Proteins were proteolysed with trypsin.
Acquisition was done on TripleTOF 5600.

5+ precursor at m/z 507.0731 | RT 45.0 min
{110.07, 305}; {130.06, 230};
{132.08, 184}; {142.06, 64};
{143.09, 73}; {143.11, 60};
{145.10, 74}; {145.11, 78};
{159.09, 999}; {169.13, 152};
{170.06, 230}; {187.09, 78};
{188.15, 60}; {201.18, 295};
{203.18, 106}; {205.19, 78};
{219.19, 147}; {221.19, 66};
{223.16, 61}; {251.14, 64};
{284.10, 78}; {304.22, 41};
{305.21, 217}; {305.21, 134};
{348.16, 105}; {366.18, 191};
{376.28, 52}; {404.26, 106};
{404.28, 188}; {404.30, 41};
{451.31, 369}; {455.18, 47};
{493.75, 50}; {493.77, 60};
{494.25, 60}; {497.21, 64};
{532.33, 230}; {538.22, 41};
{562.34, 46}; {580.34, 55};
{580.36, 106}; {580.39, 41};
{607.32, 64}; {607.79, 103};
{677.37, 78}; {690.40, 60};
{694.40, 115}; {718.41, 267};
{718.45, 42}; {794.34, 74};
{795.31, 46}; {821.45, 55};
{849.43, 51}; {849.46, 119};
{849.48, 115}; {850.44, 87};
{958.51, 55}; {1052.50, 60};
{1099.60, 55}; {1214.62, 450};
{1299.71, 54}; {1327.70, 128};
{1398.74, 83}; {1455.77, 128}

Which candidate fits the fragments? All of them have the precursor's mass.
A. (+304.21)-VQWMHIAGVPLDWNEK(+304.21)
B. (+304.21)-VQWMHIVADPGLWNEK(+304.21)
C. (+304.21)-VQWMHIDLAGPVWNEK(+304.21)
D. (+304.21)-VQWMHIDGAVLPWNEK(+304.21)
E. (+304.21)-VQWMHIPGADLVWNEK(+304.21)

Answer: C
Matched b and y ions by option: 9 for A, 9 for B, 13 for C, 10 for D and 9 for E.

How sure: 0.99
Explained peaks: y1 at 451.31, y2 at 580.36, y3 at 694.40, b1 at 404.28, b2 at 532.33, b3 at 718.41, b4 at 849.46, b5++ at 493.77, b6 at 1099.60, b7 at 1214.62, b8 at 1327.70, b9 at 1398.74, b10 at 1455.77, y2-H2O at 562.34, y3-NH3 at 677.37, y9-H2O at 1299.71, a1 at 376.28, internal HI-CO at 223.16, internal HI at 251.14, internal HID at 366.18, internal WMH at 455.18, internal MHID at 497.21, imm. H at 110.07, imm. W at 159.09, tag ion at 305.21